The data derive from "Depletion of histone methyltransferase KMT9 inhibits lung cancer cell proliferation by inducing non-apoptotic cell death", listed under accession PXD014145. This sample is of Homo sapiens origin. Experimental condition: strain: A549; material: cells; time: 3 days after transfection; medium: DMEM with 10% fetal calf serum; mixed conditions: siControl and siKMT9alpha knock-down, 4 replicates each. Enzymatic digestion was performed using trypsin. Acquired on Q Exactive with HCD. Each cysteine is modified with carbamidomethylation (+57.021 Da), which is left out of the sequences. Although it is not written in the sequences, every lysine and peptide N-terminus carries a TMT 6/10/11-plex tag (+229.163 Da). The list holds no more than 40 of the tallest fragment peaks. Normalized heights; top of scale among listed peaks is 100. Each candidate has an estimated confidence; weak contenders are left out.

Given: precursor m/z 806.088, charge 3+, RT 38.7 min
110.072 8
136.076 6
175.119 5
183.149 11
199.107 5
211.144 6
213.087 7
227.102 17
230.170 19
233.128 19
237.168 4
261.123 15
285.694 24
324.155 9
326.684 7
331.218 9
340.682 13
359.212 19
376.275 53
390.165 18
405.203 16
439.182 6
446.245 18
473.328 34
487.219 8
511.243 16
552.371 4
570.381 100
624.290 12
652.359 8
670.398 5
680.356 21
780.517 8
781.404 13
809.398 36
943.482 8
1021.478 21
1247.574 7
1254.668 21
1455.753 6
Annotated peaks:
110.072,H immonium
136.076,Y immonium
183.149,internal PI-28
199.107,internal EP-28
211.144,internal PI
213.087,internal PD
227.102,internal EP
230.170,cleaved tag
233.128,internal PY-28
237.168,y2(2+)
261.123,internal PY
285.694,y3(2+)
324.155,internal PEP
331.218,a1
340.682,b4(2+)
359.212,b1
376.275,y1
390.165,internal EPY
405.203,b5(2+)
439.182,internal EPDP
446.245,b2
473.328,y2
487.219,internal PEPY
511.243,b7(2+)
552.371,y3-18
570.381,y3
624.290,b9(2+)
652.359,a4
680.356,b4
780.517,y5
781.404,a5
809.398,b5
1021.478,b7
1247.574,b9
Assignment: ESPHEPDPEPYEPIPPK
Confidence: 99%
Not ruled out: none in contention
Mods: only the fixed ones; Elemental formula: C105[13C]8H168N22[15N]2O34; Theoretical neutral mass: 2415.2364 Da; Explained intensity: 92%; Backbone bonds with an ion: 10 of 16; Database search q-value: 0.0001; From protein: Serine/threonine-protein phosphatase 1 regulatory subunit 10 (PPP1R10, Q96QC0); Position in protein: 502-518; Species: Homo sapiens; Residues the ladder does not order: P3-H4, P6-D7, P8-E9, P10-E12, P13-I14